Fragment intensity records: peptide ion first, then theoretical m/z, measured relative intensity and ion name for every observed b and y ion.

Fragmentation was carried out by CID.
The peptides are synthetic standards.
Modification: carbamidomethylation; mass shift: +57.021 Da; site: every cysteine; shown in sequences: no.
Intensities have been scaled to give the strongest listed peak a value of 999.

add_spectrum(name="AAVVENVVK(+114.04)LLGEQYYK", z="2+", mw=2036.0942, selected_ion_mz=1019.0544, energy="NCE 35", mz_array=[310.176, 341.218, 470.261, 473.239, 512.793, 569.335, 584.304, 601.298, 677.872, 683.372, 730.341, 782.441, 784.428, 787.362, 848.949, 864.470, 898.483, 900.446, 948.017, 983.536, 1024.579, 1137.663, 1250.747, 1255.668, 1307.768, 1354.737, 1436.811, 1453.805, 1564.869, 1567.848, 1696.891, 1727.933, 1795.959, 1890.996], intensity_array=[20, 20, 20, 90, 10, 20, 110, 120, 10, 190, 150, 150, 40, 999, 80, 20, 110, 420, 50, 20, 10, 90, 290, 400, 50, 390, 70, 90, 60, 120, 60, 40, 20, 30], ann=["y2", "b4", "b5", "y3", "b9(2+)", "b10(2+)", "b6", "y4", "y10(2+)", "b7", "y5", "b8", "y12(2+)", "y6", "y13(2+)", "b15(2+)", "y14(2+)", "y7", "y15(2+)", "y16(2+)", "b9", "b10", "b11", "y9", "b12", "y10", "b13", "y11", "b14", "y12", "y13", "b15", "y14", "b16"])

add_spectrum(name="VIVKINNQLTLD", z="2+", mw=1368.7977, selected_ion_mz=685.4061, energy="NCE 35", mz_array=[213.160, 247.129, 312.228, 348.177, 391.250, 440.323, 455.279, 461.261, 511.821, 553.407, 562.345, 579.330, 589.319, 618.887, 635.872, 667.450, 703.362, 781.493, 817.405, 909.552, 930.489, 1022.636, 1058.584, 1123.683, 1157.652], intensity_array=[67, 123, 90, 112, 11, 79, 67, 135, 135, 999, 618, 157, 180, 707, 112, 954, 112, 157, 112, 281, 101, 494, 101, 505, 135], ann=["b2", "y2", "b3", "y3", "b7(2+)", "b4", "b8(2+)", "y4", "b9(2+)", "b5", "b10(2+)", "y10(2+)", "y5", "b11(2+)", "y11(2+)", "b6", "y6", "b7", "y7", "b8", "y8", "b9", "y9", "b10", "y10"])

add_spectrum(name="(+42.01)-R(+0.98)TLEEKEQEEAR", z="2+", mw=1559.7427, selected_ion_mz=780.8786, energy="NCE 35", mz_array=[246.156, 375.199, 445.222, 504.241, 509.744, 529.262, 543.277, 574.265, 630.807, 632.300, 658.304, 672.320, 681.331, 693.823, 761.342, 800.415, 889.437, 929.457, 1018.480, 1057.516, 1147.523, 1186.559, 1260.607, 1315.601, 1361.654, 1386.638], intensity_array=[60, 80, 10, 90, 50, 10, 30, 30, 80, 100, 30, 140, 999, 80, 250, 30, 120, 30, 200, 30, 80, 20, 60, 60, 120, 40], ann=["y2", "y3", "y7(2+)", "y4", "y8(2+)", "b8(2+)", "b4", "y9(2+)", "y10(2+)", "y5", "b10(2+)", "b5", "y11(2+)", "b11(2+)", "y6", "b6", "y7", "b7", "y8", "b8", "y9", "b9", "y10", "b10", "y11", "b11"])

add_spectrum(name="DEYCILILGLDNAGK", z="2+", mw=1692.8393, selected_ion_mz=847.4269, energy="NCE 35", mz_array=[245.077, 275.171, 389.214, 408.140, 504.241, 507.303, 563.845, 568.171, 617.325, 643.860, 674.347, 681.255, 725.392, 787.431, 789.913, 794.339, 900.515, 907.423, 1013.599, 1020.507, 1077.529, 1126.683, 1190.613, 1286.714, 1305.640, 1419.682, 1449.777, 1490.720, 1547.741], intensity_array=[20, 10, 50, 40, 100, 10, 160, 90, 110, 50, 869, 240, 709, 769, 220, 300, 430, 480, 999, 849, 80, 160, 110, 90, 50, 20, 70, 50, 40], ann=["b2", "y3", "y4", "b3", "y5", "y10(2+)", "y11(2+)", "b4", "y6", "y12(2+)", "y7", "b5", "y13(2+)", "y8", "y14(2+)", "b6", "y9", "b7", "y10", "b8", "b9", "y11", "b10", "y12", "b11", "b12", "y13", "b13", "b14"])

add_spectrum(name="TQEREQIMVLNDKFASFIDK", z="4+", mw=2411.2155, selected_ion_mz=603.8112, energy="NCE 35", mz_array=[230.114, 258.132, 262.140, 305.166, 322.654, 359.156, 375.224, 386.683, 414.219, 433.231, 443.225, 466.254, 478.266, 508.745, 509.934, 515.257, 522.292, 529.272, 535.779, 547.629, 558.279, 578.294, 592.801, 609.324, 614.821, 630.984, 633.329, 644.300, 649.343, 671.843, 680.361, 685.363, 698.877, 717.702, 728.377, 729.356, 756.044, 764.397, 771.063, 772.358, 793.404, 820.939, 827.430, 866.938, 885.442, 902.457, 945.973, 1016.483, 1019.507, 1115.551], intensity_array=[90, 10, 20, 10, 10, 20, 30, 80, 40, 50, 180, 10, 50, 60, 130, 20, 30, 40, 40, 110, 160, 140, 230, 10, 20, 20, 30, 20, 250, 40, 80, 110, 450, 50, 999, 689, 40, 609, 80, 100, 40, 160, 70, 40, 80, 20, 10, 20, 10, 10], ann=["b2", "b4(2+)", "y2", "y5(2+)", "b5(2+)", "b3", "y3", "b6(2+)", "y7(2+)", "y11(3+)", "b7(2+)", "y12(3+)", "y8(2+)", "b8(2+)", "y13(3+)", "b4", "y4", "b13(3+)", "y9(2+)", "y14(3+)", "b9(2+)", "b14(3+)", "y10(2+)", "y5", "b10(2+)", "b16(3+)", "y16(3+)", "b5", "y11(2+)", "b11(2+)", "y6", "y17(3+)", "y12(2+)", "b18(3+)", "y18(3+)", "b12(2+)", "b19(3+)", "y13(2+)", "y19(3+)", "b6", "b13(2+)", "y14(2+)", "y7", "b14(2+)", "b7", "b15(2+)", "b16(2+)", "b8", "b17(2+)", "b9"])

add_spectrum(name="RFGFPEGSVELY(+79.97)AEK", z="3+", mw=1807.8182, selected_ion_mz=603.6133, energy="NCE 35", mz_array=[254.637, 276.155, 295.615, 303.163, 304.177, 347.193, 352.157, 361.198, 367.685, 396.195, 416.678, 439.711, 466.212, 489.246, 508.267, 509.728, 538.239, 553.767, 590.222, 610.309, 651.287, 703.306, 724.821, 731.824, 734.362, 753.332, 767.342, 791.383, 831.864, 832.349, 878.416, 931.417, 977.484, 1018.449, 1075.471, 1106.526], intensity_array=[20, 110, 20, 90, 30, 180, 90, 90, 80, 30, 220, 160, 390, 809, 220, 190, 290, 709, 699, 110, 240, 410, 30, 290, 180, 60, 240, 210, 350, 999, 230, 90, 160, 30, 10, 30], ann=["b4(2+)", "y2", "y4(2+)", "b5(2+)", "b2", "y3", "y5(2+)", "b3", "b6(2+)", "b7(2+)", "y6(2+)", "b8(2+)", "y7(2+)", "b9(2+)", "b4", "y8(2+)", "y9(2+)", "b10(2+)", "y4", "b11(2+)", "y11(2+)", "y5", "y12(2+)", "b12(2+)", "b6", "y13(2+)", "b13(2+)", "b7", "b14(2+)", "y6", "b8", "y7", "b9", "y8", "y9", "b10"])